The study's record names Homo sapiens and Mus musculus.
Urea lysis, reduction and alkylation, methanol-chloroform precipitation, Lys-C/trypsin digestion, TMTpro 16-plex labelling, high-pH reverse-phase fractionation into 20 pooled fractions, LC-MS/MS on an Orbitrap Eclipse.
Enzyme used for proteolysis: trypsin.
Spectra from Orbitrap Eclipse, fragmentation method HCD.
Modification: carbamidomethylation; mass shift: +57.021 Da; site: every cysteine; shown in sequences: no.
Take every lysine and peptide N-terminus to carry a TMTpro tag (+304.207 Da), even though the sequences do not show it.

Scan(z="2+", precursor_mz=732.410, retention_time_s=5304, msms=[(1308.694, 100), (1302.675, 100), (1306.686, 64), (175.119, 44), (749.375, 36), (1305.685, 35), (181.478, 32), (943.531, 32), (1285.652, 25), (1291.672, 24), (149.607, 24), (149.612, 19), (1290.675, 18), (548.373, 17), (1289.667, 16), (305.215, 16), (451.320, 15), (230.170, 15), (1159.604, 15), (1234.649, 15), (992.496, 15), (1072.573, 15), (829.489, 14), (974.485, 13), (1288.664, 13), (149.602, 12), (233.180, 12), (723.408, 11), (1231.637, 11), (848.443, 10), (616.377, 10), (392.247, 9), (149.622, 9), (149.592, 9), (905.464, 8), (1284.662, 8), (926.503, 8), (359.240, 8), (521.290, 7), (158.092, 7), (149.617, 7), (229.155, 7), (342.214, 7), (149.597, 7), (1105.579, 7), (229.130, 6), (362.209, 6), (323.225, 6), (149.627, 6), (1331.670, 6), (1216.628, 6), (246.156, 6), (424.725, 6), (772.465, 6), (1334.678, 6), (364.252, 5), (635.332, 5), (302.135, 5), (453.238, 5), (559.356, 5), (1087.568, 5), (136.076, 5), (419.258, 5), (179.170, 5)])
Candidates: {"SENGGVGSLLAR": 0.99}
Formula: C55[13C]7H107N17[15N]2O21
Calculated monoisotopic mass: 1462.8064 Da
Intensity explained: 31%
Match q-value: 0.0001
Neutral mass: 1462.805 Da
Order not shown by the fragments: none
Fragment matches: 175.119 y1, 246.156 y2, 359.240 y3, 559.356 y5, 616.377 y6, 772.465 y8, 829.489 y9, 943.531 y10, 1072.573 y11, 392.247 b1, 521.290 b2, 635.332 b3, 749.375 b5, 848.443 b6, 905.464 b7, 992.496 b8, 1105.579 b9, 158.092 y1-NH3, 229.130 y2-NH3, 342.214 y3-NH3, 926.503 y10-NH3, 974.485 b8-H2O, 1087.568 b9-H2O, 364.252 a1, 723.408 p-H2O^2+, 305.215 whole tag